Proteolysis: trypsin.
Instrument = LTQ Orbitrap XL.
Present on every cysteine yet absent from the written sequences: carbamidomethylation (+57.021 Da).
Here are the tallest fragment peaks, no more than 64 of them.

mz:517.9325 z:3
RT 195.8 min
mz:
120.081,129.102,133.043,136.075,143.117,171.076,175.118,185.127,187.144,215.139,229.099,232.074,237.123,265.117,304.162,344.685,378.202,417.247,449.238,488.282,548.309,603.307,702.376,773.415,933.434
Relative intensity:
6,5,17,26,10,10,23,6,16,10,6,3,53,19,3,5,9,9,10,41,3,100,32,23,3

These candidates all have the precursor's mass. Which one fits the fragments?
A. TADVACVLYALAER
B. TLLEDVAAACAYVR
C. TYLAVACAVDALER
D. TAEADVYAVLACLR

Which one? C, TYLAVACAVDALER. Matched b and y ion counts: 3 for A, 2 for B, 12 for C and 1 for D.

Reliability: near certain
Peak identities:
C(cam) immonium 133.043
Y immonium 136.075
y1 175.118
LA internal 185.127
AC internal 232.074
a2 237.123
b2 265.117
y2 304.162
b3 378.202
y3 417.247
b4 449.238
y4 488.282
b5 548.309
y5 603.307
y6 702.376
y7 773.415
y8 933.434